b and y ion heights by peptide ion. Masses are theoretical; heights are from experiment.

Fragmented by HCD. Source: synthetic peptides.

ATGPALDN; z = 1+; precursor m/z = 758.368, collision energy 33
133.061,23% [y1]
173.092,6% [b2]
230.114,6% [b3]
248.088,18% [y2]
327.166,51% [b4]
361.172,46% [y3]
398.203,68% [b5]
511.287,49% [b6]
529.262,100% [y5]
586.283,92% [y6]
626.314,18% [b7]
687.331,9% [y7]

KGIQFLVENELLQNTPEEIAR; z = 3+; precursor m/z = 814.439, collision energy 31
175.119,11% [y1]
246.156,12% [y2]
299.208,4% [b3]
344.213,1% [b6^2]
357.693,16% [y6^2]
359.240,10% [y3]
408.217,2% [y7^2]
427.266,4% [b4]
458.269,2% [b8^2]
488.283,13% [y4]
515.290,6% [b9^2]
574.335,8% [b5]
579.811,35% [b10^2]
617.325,8% [y5]
636.353,3% [b11^2]
687.419,20% [b6]
692.895,1% [b12^2]
714.378,100% [y6]
756.925,2% [b13^2]
786.487,32% [b7]
813.946,1% [b14^2]
815.426,36% [y7]
864.470,2% [b15^2]
915.530,22% [b8]
929.469,64% [y8]
1029.573,15% [b9]
1057.527,51% [y9]
1158.615,54% [b10]
1170.611,22% [y10]
1271.699,28% [b11]
1283.695,3% [y11]
1384.783,13% [b12]
1512.842,2% [b13]

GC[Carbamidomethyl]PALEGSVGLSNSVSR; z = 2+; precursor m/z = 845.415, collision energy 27
175.119,4% [y1]
218.059,16% [b2]
262.151,7% [y2]
315.112,2% [b3]
386.149,23% [b4]
448.251,2% [y4]
499.233,19% [b5]
562.294,4% [y5]
628.276,10% [b6]
649.326,25% [y6]
685.297,3% [b7]
736.889,100% [y15^2]
762.410,8% [y7]
772.329,3% [b8]
819.432,59% [y8]
871.398,4% [b9]
918.500,17% [y9]
1005.532,14% [y10]
1041.503,11% [b11]
1062.554,56% [y11]
1191.596,51% [y12]
1375.718,4% [y14]
1472.770,18% [y15]

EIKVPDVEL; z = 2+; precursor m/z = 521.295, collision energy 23
132.102,78% [y1]
243.134,100% [b2]
261.145,36% [y2]
360.213,4% [y3]
371.229,4% [b3]
391.226,5% [b7^2]
455.748,23% [b8^2]
470.297,17% [b4]
572.293,30% [y5]
671.361,4% [y6]
682.377,16% [b6]
781.445,51% [b7]
799.456,30% [y7]
910.488,51% [b8]

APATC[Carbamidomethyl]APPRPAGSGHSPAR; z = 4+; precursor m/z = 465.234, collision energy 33
169.097,20% [b2]
172.108,2% [y3^2]
175.119,10% [y1]
240.134,4% [b3]
284.154,4% [y5^2]
312.664,2% [y6^2]
343.209,20% [y3]
429.562,18% [y13^3]
430.241,28% [y4]
453.241,5% [y14^3]
506.585,5% [y15^3]
540.267,6% [y16^3]
546.786,3% [y11^2]
595.313,19% [y12^2]
643.839,100% [y13^2]
679.358,54% [y14^2]
759.373,31% [y15^2]
768.375,2% [y8]
809.897,8% [y16^2]
845.416,7% [y17^2]
936.465,5% [y10]

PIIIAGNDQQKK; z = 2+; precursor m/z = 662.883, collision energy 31
147.113,11% [y1]
211.144,100% [b2]
275.208,6% [y2]
324.228,79% [b3]
403.266,2% [y3]
437.312,19% [b4]
444.730,8% [y8^2]
501.272,5% [y9^2]
508.349,14% [b5]
531.325,9% [y4]
557.814,40% [y10^2]
614.356,11% [y11^2]
646.352,4% [y5]
760.395,8% [y6]
817.416,59% [y7]
888.453,76% [y8]
1001.537,64% [y9]
1114.621,54% [y10]
1227.706,2% [y11]

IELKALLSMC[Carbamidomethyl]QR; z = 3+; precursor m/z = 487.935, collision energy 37
175.119,23% [y1]
232.108,2% [y3^2]
243.134,35% [b2]
297.628,3% [y4^2]
303.178,12% [y2]
356.218,7% [b3]
463.208,67% [y3]
484.313,5% [b4]
553.794,5% [y9^2]
555.350,18% [b5]
594.249,41% [y4]
668.434,14% [b6]
681.281,100% [y5]
781.518,2% [b7]
794.365,34% [y6]
907.449,24% [y7]
978.486,40% [y8]
1106.581,3% [y9]

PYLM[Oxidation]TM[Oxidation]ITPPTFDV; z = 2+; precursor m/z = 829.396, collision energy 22
233.113,5% [y2]
380.182,5% [y3]
521.243,3% [b4]
578.282,3% [y5]
622.291,2% [b5]
675.335,100% [y6]
769.326,3% [b6]
776.383,8% [y7]
882.410,10% [b7]
983.458,75% [b8]
1080.510,2% [b9]
1278.611,6% [b11]
1425.679,2% [b12]

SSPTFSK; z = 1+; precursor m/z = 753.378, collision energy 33
147.113,10% [y1]
175.071,3% [b2]
234.145,26% [y2]
272.124,3% [b3]
373.172,15% [b4]
381.213,46% [y3]
482.261,10% [y4]
520.240,6% [b5]
579.314,100% [y5]
607.272,3% [b6]
666.346,8% [y6]

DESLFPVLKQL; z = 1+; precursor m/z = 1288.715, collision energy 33
245.077,19% [b2]
260.160,21% [y2]
332.109,45% [b3]
388.255,47% [y3]
445.193,49% [b4]
501.340,34% [y4]
592.261,37% [b5]
689.314,16% [b6]
697.461,100% [y6]
788.383,12% [b7]
844.529,19% [y7]
901.467,10% [b8]
1157.620,21% [b10]

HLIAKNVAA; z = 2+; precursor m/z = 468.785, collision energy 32
161.092,17% [y2]
251.150,100% [b2]
260.160,3% [y3]
282.187,2% [b5^2]
339.208,20% [b6^2]
364.234,21% [b3]
374.203,2% [y4]
388.742,29% [b7^2]
424.261,14% [b8^2]
435.271,22% [b4]
502.298,9% [y5]
563.366,26% [b5]
573.336,13% [y6]
677.409,9% [b6]
686.420,28% [y7]
776.478,6% [b7]
799.504,9% [y8]